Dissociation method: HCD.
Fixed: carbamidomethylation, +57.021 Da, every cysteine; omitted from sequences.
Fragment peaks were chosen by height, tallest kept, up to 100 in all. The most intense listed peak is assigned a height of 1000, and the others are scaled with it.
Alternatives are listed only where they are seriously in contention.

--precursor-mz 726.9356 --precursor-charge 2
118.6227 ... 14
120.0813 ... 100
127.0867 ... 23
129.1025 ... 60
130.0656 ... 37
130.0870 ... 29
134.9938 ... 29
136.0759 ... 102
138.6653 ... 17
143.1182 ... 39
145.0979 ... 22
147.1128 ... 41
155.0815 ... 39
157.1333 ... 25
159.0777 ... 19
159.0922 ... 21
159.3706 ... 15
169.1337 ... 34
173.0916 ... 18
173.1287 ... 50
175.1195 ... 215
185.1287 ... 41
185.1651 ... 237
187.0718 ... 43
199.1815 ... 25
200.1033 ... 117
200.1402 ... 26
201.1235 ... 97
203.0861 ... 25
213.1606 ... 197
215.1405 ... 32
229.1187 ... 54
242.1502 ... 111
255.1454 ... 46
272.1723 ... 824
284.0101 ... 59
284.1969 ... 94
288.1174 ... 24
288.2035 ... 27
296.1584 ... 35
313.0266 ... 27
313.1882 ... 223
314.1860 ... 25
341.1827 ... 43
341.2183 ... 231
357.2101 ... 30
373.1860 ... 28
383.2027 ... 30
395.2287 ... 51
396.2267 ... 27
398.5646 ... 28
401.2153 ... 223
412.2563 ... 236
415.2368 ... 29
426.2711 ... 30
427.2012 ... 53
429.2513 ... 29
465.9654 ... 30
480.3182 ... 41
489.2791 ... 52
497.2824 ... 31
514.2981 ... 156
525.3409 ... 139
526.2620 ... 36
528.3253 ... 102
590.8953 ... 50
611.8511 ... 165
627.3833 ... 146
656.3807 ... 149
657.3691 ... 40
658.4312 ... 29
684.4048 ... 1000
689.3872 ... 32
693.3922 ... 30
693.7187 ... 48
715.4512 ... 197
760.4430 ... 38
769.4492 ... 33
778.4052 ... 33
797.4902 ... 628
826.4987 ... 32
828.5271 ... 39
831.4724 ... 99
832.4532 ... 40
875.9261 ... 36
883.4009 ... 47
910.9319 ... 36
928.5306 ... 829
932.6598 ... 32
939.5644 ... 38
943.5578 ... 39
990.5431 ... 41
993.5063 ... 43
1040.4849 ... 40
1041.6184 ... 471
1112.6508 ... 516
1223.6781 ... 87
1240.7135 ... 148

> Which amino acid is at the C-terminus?
Arginine (R).

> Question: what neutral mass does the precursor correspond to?
Applying (m/z − 1.00728) × 2 yields 1451.857 Da.

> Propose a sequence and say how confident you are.
VLQALMLGLLEPR
Assignment confidence: 99%

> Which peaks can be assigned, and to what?
internal-AL-CO (157.13) | y1 (175.12) | internal-AL (185.13) | a2 (185.17) | internal-QA (200.10) | b2 (213.16) | internal-LQ (242.15) | y2-NH3 (255.15) | y2 (272.17) | internal-LGL (284.20) | internal-LQA (313.19) | b3 (341.22) | y3-H2O (383.20) | b4-NH3 (395.23) | y3 (401.22) | b4 (412.26) | internal-LMLG (415.24) | internal-LQAL (426.27) | internal-ALML (429.25) | y4 (514.30) | b5 (525.34) | y11-H2O++ (611.85) | y5 (627.38) | b6 (656.38) | y6 (684.40) | y7 (797.49) | y8 (928.53) | b9 (939.56) | y9 (1041.62) | y10 (1112.65) | y11-NH3 (1223.68) | y11 (1240.71)

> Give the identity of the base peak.
m/z 684.4048 represents y6, namely the last 6 residues (GLLEPR), charge 1+.

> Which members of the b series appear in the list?
b2, b3, b4, b5, b6 and b9.

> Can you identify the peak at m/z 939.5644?
Ion b9 is the peak at m/z 939.5644: the first 9 residues (VLQALMLGL), charge 1+.